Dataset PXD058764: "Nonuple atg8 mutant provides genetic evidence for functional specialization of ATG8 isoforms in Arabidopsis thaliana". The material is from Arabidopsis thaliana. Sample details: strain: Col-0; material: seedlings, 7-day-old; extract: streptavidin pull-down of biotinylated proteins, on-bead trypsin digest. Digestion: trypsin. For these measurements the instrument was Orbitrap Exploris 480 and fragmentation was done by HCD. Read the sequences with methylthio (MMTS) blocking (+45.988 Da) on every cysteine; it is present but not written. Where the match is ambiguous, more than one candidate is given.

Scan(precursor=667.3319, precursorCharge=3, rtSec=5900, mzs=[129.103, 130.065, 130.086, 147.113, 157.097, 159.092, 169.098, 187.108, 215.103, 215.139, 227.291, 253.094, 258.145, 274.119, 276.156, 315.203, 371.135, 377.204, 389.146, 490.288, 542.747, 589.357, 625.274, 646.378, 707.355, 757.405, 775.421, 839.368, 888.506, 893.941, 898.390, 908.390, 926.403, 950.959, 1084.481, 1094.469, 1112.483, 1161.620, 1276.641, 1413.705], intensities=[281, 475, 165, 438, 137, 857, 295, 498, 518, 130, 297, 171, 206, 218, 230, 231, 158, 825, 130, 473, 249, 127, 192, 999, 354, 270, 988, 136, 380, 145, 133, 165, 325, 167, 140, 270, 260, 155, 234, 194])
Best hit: VDSWVHDSWLEGVITEK
Chance of being right: 0.99
Not ruled out: none found
Theoretical neutral mass: 1998.9687 Da
Precursor mass error: +2.6 ppm
Explained intensity: 84%
Backbone bonds with an ion: 14 of 16
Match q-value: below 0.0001
Fragment assignments: 646.38: y6, 775.42: y7, 159.09: Imm-W, 377.20: y3, 215.10: b2, 187.11: a2, 490.29: y4, 147.11: y1, 888.51: y8, 707.36: y12^2, 926.40: b8, 129.10: y1-H2O, 757.41: y7-H2O, 1094.47: b9-H2O, 1112.48: b9, 1276.64: y11, 276.16: y2, 274.12: int SW, 258.15: y2-H2O, 1413.71: y12, 253.09: int HD, 950.96: y16^2, 130.09: y1-NH3, 908.39: b8-H2O, 371.14: int DSW-H2O, 1161.62: y10, 1084.48: a9, 157.10: int GV, 839.37: b7, 389.15: int DSW, 215.14: int IT, 589.36: y5